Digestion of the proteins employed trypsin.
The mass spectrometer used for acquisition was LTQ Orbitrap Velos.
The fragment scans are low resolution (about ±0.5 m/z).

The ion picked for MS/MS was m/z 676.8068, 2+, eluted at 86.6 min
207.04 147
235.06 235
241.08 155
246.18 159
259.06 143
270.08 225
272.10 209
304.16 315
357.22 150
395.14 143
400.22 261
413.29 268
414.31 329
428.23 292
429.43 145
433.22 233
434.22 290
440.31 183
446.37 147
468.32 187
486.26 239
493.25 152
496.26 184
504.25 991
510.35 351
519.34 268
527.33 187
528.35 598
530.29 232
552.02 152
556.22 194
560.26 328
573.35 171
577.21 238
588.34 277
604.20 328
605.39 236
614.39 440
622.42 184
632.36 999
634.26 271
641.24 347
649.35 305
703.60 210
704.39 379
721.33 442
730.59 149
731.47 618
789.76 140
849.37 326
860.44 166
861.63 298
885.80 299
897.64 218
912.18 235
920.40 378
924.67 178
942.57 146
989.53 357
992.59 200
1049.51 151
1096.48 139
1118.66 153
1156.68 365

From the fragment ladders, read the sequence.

The precursor at m/z 676.8068 with charge 2+ has a neutral mass of 1351.599 Da.

Reading the y ions from the C-terminus, with water plus a proton (19.018) as the start:
y2 304.16: +285.14 = a gap, perhaps E + R, or V + W
y3 433.22: +129.06 = E
y4 504.25: +71.03 = A
y5 632.36: +128.11 = K/Q
y6 731.47: +99.11 = V
y7 860.44: +128.97 = E
y8 989.53: +129.09 = E
y9 1118.66: +129.13 = E
Mass difference, last y ion to MH+: 233.95 = a gap, perhaps A + Y, or F + S, or H + P, or M(+15.99) + S

b ladder as read from the N-terminus, with a proton (1.007) as the base:
b2 235.06: +234.05 = a gap, perhaps A + Y, or F + S, or H + P, or M(+15.99) + S
b4 493.25: +258.19 = a gap consistent with E + E
b6 721.33: +228.08 = a gap, perhaps D + L/I, or E + V, or M + P, or N + N
b7 849.37: +128.04 = K/Q
b8 920.40: +71.03 = A
b9 1049.51: +129.11 = E
Last b ion to MH+ minus water: 285.09 = a gap, perhaps E + R, or V + W

Combined: (234.05 Da)EEEV(K/Q)AE(285.14 Da). These steps give only the mass of each gap.

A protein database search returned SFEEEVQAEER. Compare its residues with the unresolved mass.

- SF: calculated 234.100, observed 234.05
- ER: calculated 285.144, observed 285.14
Total: 1351.589 Da calculated, 1351.599 Da from the precursor.

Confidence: 99%
Explained peaks: 304.16: y2, 433.22: y3, 504.25: y4, 632.36: y5, 731.47: y6, 860.44: y7, 989.53: y8, 1118.66: y9, 235.06: b2, 493.25: b4, 721.33: b6, 849.37: b7, 920.40: b8, 1049.51: b9, 604.20: b5-H2O, 207.04: a2, 486.26: y4-H2O or y8-H2O(2+)